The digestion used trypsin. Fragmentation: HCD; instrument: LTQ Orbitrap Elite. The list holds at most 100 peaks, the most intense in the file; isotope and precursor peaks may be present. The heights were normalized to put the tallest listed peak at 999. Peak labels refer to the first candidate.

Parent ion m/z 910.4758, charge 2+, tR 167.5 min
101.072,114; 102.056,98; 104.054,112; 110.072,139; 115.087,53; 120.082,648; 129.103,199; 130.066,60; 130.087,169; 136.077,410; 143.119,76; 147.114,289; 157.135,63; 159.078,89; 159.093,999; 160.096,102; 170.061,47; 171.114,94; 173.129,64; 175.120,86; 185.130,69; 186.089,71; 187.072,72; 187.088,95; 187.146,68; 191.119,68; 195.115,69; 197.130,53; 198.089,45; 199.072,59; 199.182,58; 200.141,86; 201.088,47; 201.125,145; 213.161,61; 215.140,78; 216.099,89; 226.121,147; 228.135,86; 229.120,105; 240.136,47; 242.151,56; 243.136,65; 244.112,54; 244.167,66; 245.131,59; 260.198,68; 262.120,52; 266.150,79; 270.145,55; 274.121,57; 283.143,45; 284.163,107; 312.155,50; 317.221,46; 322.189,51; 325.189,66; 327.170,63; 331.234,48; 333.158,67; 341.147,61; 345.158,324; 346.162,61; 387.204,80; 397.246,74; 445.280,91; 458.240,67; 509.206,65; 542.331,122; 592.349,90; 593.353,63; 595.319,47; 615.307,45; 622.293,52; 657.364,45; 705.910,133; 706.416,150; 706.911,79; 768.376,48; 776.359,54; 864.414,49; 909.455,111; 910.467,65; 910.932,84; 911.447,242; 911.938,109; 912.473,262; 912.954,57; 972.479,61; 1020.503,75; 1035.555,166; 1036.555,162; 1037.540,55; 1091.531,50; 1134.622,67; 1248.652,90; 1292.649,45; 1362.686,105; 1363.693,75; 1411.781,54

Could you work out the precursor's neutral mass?
The expression (m/z − 1.00728) × 2 evaluates to 1818.937 Da.

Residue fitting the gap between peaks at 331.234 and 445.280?
The match is asparagine (N): gap 114.046, residue mass 114.043.

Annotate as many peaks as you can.
147.114 [y1] | 260.198 [y2] | 331.234 [y3] | 445.280 [y4] | 592.349 [y5] | 1035.555 [y9] | 1134.622 [y10] | 1248.652 [y11] | 159.078 [b2] | 345.158 [b3] | 458.240 [b4] | 129.103 [y1-H2O] | 130.087 [y1-NH3] | 768.376 [b7-NH3] | 333.158 [FNA internal] | 120.082 [F immonium] | 159.093 [W immonium] | 160.096 [W immonium isotope] | 346.162 [b3 isotope] | 593.353 [y5 isotope] | 1036.555 [y9 isotope]

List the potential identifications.
- TGWLNNVTDNIFNAIK: secure

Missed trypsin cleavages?
None present.

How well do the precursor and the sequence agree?
With a calculated m/z of 910.4705, the error comes to +5.8 ppm.

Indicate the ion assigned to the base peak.
The signal at m/z 159.093 corresponds to W immonium, namely the immonium ion of tryptophan.